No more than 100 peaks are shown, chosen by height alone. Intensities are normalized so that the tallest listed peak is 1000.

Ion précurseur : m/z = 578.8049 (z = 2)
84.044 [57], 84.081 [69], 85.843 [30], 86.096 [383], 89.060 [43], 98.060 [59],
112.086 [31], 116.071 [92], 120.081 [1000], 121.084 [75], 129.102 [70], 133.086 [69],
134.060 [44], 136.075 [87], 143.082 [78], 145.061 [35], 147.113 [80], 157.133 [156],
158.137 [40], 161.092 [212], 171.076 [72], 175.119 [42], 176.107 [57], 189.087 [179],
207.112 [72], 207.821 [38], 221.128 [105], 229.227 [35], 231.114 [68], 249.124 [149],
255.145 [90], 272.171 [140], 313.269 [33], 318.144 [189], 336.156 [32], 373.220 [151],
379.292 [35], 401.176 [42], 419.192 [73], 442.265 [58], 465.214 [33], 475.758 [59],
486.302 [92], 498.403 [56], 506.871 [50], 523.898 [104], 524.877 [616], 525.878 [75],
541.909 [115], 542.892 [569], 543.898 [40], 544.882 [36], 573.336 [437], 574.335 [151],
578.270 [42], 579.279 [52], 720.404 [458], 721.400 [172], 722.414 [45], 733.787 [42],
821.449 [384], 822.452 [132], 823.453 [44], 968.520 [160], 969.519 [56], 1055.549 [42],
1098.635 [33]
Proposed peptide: TSFTFSITPR (secure, 99%)
Modifications: none
Error: +2.4 ppm
Matched intensity: 59%
Backbone bonds with an ion: 9 of 9
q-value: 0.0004
Residues whose order the peaks leave open: none
Peak assignments: {"86.096": "L/I immonium", "112.086": "R-17 immonium", "120.081": "F immonium", "121.084": "F immonium iso1", "161.092": "a2", "171.076": "b2-18", "175.119": "y1", "189.087": "b2", "221.128": "internal FT-28", "231.114": "internal FT-18", "249.124": "internal FT", "255.145": "y2-17", "272.171": "y2", "318.144": "b3-18", "336.156": "b3", "373.220": "y3", "419.192": "b4-18", "475.758": "y8-18^2", "486.302": "y4", "573.336": "y5", "574.335": "y5 iso1", "720.404": "y6", "821.449": "y7", "822.452": "y7 iso1", "823.453": "y7 iso2", "968.520": "y8", "969.519": "y8 iso1", "1055.549": "y9"}

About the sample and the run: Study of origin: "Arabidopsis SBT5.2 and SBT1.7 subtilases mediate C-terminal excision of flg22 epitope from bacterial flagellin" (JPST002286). Sample details: organism: Arabidopsis thaliana; strain: Columbia; material: native 2D gel piece of submerged culture medium; genotype: wild type; medium: B5 liquid medium with 1% sucrose; extract: in-gel Lys-C/trypsin digest. The proteins were cleaved with trypsin. Recorded with HCD fragmentation (instrument: Q Exactive).